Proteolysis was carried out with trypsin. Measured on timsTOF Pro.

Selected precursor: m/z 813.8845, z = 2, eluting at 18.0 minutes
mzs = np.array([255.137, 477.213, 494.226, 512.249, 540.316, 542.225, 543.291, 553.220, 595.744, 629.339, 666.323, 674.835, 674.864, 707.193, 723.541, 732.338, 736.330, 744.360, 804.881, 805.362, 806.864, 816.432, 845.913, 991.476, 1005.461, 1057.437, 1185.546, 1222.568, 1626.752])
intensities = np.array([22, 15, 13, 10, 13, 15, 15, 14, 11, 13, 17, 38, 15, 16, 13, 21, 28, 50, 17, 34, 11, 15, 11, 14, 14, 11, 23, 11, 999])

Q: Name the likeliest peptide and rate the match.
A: YDKSQNFDGNVSPR
Confidence: 0.99
Close rivals: n/a

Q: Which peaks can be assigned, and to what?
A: 1626.752 is parent+ | 744.360 is y7+ | 674.835 is y12++ | 805.362 is parent-NH3++ | 736.330 is b6+ | 732.338 is y13++ | 666.323 is y12-NH3++ | 804.881 is parent-H2O++ | 1005.461 is y9+ | 494.226 is b4+ | 629.339 is y6+

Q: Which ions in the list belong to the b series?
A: b4 and b6.

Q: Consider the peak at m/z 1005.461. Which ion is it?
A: m/z 1005.461 represents y9+, namely the last 9 residues (NFDGNVSPR), charge 1+.